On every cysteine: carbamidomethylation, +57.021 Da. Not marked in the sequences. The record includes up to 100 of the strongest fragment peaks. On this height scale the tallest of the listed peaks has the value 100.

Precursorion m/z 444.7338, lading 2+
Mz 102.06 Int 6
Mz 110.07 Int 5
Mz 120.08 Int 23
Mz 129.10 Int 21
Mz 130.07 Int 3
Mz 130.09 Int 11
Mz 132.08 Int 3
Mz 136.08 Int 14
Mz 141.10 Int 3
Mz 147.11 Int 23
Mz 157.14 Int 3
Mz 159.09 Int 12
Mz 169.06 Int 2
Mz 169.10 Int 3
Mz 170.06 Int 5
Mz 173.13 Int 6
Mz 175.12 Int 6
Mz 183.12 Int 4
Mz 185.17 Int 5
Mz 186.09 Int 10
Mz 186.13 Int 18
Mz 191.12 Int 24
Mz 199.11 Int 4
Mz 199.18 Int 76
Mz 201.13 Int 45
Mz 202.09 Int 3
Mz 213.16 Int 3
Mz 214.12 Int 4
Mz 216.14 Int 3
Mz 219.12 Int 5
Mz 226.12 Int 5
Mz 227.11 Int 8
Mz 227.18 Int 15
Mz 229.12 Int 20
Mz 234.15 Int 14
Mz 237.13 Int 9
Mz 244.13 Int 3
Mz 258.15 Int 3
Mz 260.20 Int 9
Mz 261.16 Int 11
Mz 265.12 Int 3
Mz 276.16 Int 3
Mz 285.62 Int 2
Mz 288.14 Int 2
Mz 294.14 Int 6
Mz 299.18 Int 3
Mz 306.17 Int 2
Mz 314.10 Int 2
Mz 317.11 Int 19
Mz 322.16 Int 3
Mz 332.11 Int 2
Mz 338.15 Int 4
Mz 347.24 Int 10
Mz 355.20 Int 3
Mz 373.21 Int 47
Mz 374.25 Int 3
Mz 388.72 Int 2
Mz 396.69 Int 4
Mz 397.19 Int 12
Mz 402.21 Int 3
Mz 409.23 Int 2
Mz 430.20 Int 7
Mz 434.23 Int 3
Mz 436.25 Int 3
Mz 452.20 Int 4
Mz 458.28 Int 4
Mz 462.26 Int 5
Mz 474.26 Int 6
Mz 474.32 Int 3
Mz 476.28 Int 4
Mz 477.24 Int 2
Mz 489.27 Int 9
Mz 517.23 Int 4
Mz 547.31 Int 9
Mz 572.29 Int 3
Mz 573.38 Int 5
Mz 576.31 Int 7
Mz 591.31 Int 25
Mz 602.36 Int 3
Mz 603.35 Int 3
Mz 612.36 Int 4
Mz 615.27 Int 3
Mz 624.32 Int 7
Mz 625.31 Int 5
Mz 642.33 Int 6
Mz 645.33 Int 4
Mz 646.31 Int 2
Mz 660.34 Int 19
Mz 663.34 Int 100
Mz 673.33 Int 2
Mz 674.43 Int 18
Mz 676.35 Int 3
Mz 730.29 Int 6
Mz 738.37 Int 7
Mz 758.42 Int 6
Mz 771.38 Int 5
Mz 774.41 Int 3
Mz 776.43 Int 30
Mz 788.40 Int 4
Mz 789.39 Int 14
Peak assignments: 147.11 y1; 276.16 y2; 373.21 y3; 474.26 y4; 660.34 y5; 789.39 y6; 229.12 b2; 129.10 y1-H2O; 130.09 y1-NH3; 258.15 y2-H2O; 355.20 y3-H2O; 642.33 y5-H2O; 322.16 y5-NH3^2; 771.38 y6-H2O; 201.13 a2; 102.06 imm(E); 159.09 imm(W)
Match: VEWTPEK, 98%
Modifications: none
Error: +15.9 ppm
Bond coverage: 6 of 6
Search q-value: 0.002
Protein: Chromosome partition protein Smc (smc, A0A2X0QQ28)
Organism: Brochothrix thermosphacta
Residues the ladder does not order: none

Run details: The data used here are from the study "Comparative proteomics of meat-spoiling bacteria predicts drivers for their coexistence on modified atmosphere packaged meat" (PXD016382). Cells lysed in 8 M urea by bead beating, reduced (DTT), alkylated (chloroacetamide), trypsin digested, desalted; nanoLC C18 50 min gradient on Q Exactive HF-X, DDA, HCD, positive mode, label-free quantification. Experimental condition: material: bacterial cells; medium: meat simulation medium; time: exponential growth phase. The protease used was trypsin. MS2 spectra: HCD, acquired on Q Exactive HF-X.